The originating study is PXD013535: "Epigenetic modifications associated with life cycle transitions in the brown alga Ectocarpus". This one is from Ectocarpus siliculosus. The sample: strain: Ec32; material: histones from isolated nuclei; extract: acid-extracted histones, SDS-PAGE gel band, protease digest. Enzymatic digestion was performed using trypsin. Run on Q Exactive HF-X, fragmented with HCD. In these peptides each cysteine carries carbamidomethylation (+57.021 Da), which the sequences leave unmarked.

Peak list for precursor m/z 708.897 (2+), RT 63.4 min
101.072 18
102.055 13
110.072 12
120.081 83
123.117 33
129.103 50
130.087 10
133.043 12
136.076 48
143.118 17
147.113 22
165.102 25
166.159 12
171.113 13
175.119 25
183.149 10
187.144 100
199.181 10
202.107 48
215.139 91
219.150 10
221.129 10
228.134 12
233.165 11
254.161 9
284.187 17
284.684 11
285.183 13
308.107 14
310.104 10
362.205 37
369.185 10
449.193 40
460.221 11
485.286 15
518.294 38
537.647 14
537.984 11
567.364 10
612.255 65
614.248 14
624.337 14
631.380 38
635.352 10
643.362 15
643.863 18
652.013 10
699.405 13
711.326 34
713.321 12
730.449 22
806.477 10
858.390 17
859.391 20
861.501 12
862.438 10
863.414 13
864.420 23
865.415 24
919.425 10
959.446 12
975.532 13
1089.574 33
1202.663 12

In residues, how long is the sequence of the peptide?
Its length is 13 residues.

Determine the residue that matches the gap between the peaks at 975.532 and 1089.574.
They sit 114.042 apart, and that matches asparagine (N) (residue mass 114.043).

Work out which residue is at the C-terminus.
It is lysine (K).

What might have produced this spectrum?
TLINNMVIGVSQK [0.99]

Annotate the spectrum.
101.072 -> immonium Q, 129.103 -> y(1)-H2O, 130.087 -> y(1)-NH3, 147.113 -> y(1), 187.144 -> a(2), 215.139 -> b(2), 362.205 -> y(3), 518.294 -> y(5), 631.380 -> y(6), 730.449 -> y(7), 975.532 -> y(9), 1089.574 -> y(10), 1202.663 -> y(11)

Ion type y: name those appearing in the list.
y1, y3, y5, y6, y7, y9, y10 and y11.

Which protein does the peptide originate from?
Large ribosomal subunit protein uL6c (rpl6, D1J738), residues 70 to 82.